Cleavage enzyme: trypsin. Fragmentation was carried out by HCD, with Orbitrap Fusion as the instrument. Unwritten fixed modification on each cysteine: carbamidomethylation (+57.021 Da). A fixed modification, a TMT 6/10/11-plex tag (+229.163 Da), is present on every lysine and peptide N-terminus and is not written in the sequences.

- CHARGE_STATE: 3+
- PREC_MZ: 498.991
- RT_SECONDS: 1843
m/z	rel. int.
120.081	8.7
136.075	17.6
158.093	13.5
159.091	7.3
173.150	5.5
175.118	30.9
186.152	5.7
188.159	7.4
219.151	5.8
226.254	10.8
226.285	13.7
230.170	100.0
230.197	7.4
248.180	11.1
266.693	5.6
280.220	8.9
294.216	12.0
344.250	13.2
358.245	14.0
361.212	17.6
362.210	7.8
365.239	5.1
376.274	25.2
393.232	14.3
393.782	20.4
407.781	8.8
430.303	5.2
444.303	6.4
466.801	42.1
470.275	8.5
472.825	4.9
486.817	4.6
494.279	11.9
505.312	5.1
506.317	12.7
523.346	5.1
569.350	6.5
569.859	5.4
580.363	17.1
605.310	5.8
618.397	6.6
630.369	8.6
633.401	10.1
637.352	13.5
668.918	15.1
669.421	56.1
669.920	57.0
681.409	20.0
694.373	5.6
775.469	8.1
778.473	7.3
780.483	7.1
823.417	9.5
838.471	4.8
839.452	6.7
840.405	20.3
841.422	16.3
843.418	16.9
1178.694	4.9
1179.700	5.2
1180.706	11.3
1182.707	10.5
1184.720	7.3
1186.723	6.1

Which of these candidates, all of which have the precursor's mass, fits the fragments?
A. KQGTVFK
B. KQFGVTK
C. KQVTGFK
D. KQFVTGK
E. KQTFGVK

Answer: C (KQVTGFK). Compare the matched b and y ions: 6 for A, 5 for B, 9 for C, 5 for D and 4 for E.

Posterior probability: 99%
Interpreted peaks: intact tag = 230.170; y1 = 376.274; y4 = 681.409; y3 = 580.363; b2^2+ = 358.245; y2-17 = 506.317; b1^2+ = 294.216; b3^2+ = 407.781; F immonium = 120.081; y5 = 780.483; y2 = 523.346; b5^2+ = 486.817